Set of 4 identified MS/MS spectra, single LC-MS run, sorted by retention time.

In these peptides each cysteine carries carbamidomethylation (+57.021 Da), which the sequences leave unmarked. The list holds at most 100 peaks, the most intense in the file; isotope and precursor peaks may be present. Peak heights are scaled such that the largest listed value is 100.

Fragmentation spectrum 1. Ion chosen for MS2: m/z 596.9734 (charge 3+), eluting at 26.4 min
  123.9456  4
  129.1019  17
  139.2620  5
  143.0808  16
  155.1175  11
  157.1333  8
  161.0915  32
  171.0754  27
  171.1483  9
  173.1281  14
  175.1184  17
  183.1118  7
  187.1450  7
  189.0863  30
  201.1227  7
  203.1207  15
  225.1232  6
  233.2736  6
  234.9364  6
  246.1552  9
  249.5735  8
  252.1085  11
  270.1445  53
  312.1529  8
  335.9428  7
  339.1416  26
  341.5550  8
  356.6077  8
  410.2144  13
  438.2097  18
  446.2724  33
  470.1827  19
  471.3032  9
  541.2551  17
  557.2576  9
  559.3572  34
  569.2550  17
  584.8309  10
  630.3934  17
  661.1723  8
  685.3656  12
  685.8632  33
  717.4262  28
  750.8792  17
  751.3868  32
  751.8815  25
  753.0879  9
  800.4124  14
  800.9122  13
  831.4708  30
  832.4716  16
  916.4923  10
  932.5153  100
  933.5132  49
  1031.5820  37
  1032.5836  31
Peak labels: 161.09 = a2, 171.08 = b2-18, 173.13 = internal TV-28, 175.12 = y1, 183.11 = internal TV-18, 189.09 = b2, 201.12 = internal TV, 246.16 = y2, 252.11 = internal GGH, 270.14 = b3-18, 339.14 = internal SGGH, 446.27 = y4, 559.36 = y5, 584.83 = y11^2, 630.39 = y6, 685.37 = y14^2, 685.86 = y14^2+i, 717.43 = y7, 750.88 = y15^2, 751.39 = y15^2+i, 751.88 = y15^2+2i, 800.41 = y16^2, 800.91 = y16^2+i, 831.47 = y8, 832.47 = y8+i, 932.52 = y9, 933.51 = y9+i, 1031.58 = y10, 1032.58 = y10+i
Putative IDs: {"STVMSGGHVTNSAISLAR selected as M+1": 0.99}

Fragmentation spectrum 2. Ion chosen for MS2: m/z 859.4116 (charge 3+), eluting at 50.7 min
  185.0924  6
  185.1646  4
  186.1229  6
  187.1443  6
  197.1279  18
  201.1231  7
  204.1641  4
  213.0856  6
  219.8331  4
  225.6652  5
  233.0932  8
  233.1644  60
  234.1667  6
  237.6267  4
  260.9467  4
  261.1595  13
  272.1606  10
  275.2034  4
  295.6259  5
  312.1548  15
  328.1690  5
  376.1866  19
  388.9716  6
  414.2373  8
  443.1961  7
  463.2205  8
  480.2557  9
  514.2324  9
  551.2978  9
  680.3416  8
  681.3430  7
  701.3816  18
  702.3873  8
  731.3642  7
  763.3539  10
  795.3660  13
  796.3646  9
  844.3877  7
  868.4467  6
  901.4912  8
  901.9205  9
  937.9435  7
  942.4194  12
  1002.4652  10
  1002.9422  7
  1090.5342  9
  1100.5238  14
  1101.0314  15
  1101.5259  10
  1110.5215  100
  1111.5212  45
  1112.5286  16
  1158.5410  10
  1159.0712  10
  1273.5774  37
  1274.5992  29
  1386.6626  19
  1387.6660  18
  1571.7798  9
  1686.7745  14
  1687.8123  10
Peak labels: 185.09 = internal DP-28, 186.12 = internal GK, 197.13 = internal PV, 213.09 = internal DP, 233.16 = a2, 234.17 = a2+i, 261.16 = b2, 312.15 = internal DPV, 328.17 = internal PVM, 376.19 = b3, 414.24 = internal N[Deamidated]GKL, 443.20 = internal DPVM, 480.26 = y4, 514.23 = internal PVMAD, 551.30 = y5, 680.34 = y6, 681.34 = y6+i, 795.37 = y7, 796.36 = y7+i, 942.42 = y8, 1002.47 = y18^2, 1100.52 = y20^2, 1101.03 = y20^2+i, 1101.53 = y20^2+2i, 1110.52 = y10, 1111.52 = y10+i, 1112.53 = y10+2i, 1273.58 = y11, 1386.66 = y12, 1387.67 = y12+i, 1571.78 = y14
Putative IDs: {"FIDPVMADN[Deamidated]GKLYPAFDEAYAAR selected as M+1": 0.90}

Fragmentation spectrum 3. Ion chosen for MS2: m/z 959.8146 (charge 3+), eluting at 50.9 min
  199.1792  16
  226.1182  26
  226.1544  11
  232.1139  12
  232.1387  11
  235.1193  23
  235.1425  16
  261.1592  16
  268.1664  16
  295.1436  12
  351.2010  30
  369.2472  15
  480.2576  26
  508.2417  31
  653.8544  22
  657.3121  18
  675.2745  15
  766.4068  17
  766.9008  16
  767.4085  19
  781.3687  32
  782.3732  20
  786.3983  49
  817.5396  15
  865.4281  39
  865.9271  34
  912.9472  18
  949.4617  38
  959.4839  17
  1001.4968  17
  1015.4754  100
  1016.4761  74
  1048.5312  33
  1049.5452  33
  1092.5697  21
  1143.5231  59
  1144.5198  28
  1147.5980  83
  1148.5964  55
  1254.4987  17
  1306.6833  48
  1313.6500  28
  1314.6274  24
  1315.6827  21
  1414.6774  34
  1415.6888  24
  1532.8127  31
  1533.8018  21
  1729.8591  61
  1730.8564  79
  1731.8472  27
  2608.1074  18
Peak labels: 226.12 = internal GAP, 235.12 = internal PH, 268.17 = internal VPA, 480.26 = y4, 508.24 = y8^2, 781.37 = y6, 782.37 = y6+i, 786.40 = b8, 865.43 = y16^2, 865.93 = y16^2+i, 949.46 = b9, 959.48 = precursor^3, 1015.48 = y8, 1016.48 = y8+i, 1048.53 = b10, 1143.52 = y10, 1144.52 = y10+i, 1147.60 = b11, 1148.60 = b11+i, 1313.65 = y12, 1315.68 = b13, 1414.68 = y13, 1415.69 = y13+i, 1729.86 = y16, 1730.86 = y16+i, 1731.85 = y16+2i
Putative IDs: {"KVADTN[Deamidated]GVYVVPAFTGLGAPHWDAYAR selected as M+1": 0.90}

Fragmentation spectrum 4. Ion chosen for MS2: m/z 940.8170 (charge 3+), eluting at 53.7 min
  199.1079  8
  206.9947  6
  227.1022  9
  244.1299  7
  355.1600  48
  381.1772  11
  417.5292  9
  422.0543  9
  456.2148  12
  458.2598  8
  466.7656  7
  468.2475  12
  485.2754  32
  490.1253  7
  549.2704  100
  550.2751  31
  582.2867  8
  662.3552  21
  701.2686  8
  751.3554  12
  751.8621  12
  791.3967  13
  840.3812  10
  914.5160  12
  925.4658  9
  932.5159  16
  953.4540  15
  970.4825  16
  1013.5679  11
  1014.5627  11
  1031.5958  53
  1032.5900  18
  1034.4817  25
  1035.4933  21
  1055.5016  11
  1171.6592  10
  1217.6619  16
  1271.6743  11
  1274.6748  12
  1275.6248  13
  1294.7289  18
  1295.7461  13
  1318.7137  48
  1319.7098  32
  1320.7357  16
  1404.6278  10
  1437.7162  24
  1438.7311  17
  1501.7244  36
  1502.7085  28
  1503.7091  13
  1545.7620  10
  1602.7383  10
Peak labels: 199.11 = internal TP, 227.10 = internal PE, 355.16 = internal PEQ, 381.18 = y3, 466.77 = b9^2, 468.25 = internal PEQI, 485.28 = y5-64, 549.27 = y5, 550.28 = y5+i, 582.29 = internal PEQIN, 662.36 = y6, 751.36 = y13^2, 751.86 = y13^2+i, 791.40 = y7, 914.52 = b9-18, 932.52 = b9, 970.48 = y9-64, 1013.57 = b10-18, 1014.56 = b10-17, 1031.60 = b10, 1032.59 = b10+i, 1034.48 = y9, 1035.49 = y9+i, 1217.66 = b11, 1275.62 = y11, 1318.71 = b12, 1319.71 = b12+i, 1437.72 = y13-64, 1438.73 = y13-64+i, 1501.72 = y13, 1602.74 = y14
Putative IDs: {"KGGTFLLNTVWTPEQINEELPASM[Oxidation]K selected as M+1": 0.90}

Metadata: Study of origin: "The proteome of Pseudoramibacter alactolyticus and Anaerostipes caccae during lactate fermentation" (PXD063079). The study covers Anaerostipes caccae and Pseudoramibacter alactolyticus. Proteomics of the chain-elongating bacteria Pseudoramibacter alactolyticus and Anaerostipes caccae grown on lactate with added acetate. For P. alactolyticus, the effect of leaving out acetate on the soluble proteome was also tested by comparing cultures grown on lactate with and without acetate. Cleaved with trypsin. Fragment spectra were generated by HCD and measured on Q Exactive.